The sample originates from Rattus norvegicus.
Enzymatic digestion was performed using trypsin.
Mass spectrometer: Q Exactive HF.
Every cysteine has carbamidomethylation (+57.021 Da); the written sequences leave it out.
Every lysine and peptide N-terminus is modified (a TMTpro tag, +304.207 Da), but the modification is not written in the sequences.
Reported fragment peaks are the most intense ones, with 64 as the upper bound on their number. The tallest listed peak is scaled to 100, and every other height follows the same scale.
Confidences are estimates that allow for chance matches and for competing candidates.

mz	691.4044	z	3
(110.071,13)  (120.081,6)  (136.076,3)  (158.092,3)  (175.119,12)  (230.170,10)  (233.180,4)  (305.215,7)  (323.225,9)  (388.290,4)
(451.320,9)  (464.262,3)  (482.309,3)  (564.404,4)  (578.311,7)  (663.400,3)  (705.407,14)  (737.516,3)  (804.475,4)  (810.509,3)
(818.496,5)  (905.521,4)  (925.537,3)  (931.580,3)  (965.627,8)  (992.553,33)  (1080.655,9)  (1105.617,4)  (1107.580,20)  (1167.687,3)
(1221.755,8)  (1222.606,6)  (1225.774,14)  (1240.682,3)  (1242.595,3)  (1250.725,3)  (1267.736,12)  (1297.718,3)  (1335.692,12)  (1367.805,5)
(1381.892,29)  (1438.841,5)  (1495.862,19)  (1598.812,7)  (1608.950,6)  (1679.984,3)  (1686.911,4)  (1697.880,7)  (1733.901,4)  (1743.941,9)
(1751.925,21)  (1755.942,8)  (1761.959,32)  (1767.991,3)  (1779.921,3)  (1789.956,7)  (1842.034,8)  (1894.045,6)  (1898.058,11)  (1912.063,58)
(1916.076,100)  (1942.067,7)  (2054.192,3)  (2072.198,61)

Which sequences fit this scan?
1) KLDDSTVAGIAFAR (99%)

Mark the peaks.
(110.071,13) [?]  (120.081,6) [imm(F)]  (136.076,3) [?]  (158.092,3) [y1-17]  (175.119,12) [y1]  (230.170,10) [?]  (233.180,4) [?]  (305.215,7) [cleaved tag]  (323.225,9) [?]  (388.290,4) [?]
(451.320,9) [?]  (464.262,3) [y4]  (482.309,3) [?]  (564.404,4) [?]  (578.311,7) [?]  (663.400,3) [?]  (705.407,14) [y7]  (737.516,3) [b1]  (804.475,4) [y8]  (810.509,3) [?]
(818.496,5) [?]  (905.521,4) [y9]  (925.537,3) [?]  (931.580,3) [?]  (965.627,8) [b3]  (992.553,33) [y10]  (1080.655,9) [b4]  (1105.617,4) [?]  (1107.580,20) [y11]  (1167.687,3) [b5]
(1221.755,8) [?]  (1222.606,6) [y12]  (1225.774,14) [?]  (1240.682,3) [?]  (1242.595,3) [?]  (1250.725,3) [b6-18]  (1267.736,12) [?]  (1297.718,3) [?]  (1335.692,12) [y13]  (1367.805,5) [b7]
(1381.892,29) [?]  (1438.841,5) [b8]  (1495.862,19) [b9]  (1598.812,7) [?]  (1608.950,6) [b10]  (1679.984,3) [b11]  (1686.911,4) [?]  (1697.880,7) [?]  (1733.901,4) [?]  (1743.941,9) [?]
(1751.925,21) [?]  (1755.942,8) [?]  (1761.959,32) [?]  (1767.991,3) [?]  (1779.921,3) [?]  (1789.956,7) [?]  (1842.034,8) [?]  (1894.045,6) [?]  (1898.058,11) [?]  (1912.063,58) [?]
(1916.076,100) [?]  (1942.067,7) [?]  (2054.192,3) [?]  (2072.198,61) [parent]

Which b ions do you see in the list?
b1, b3, b4, b5, b7, b8, b9, b10 and b11.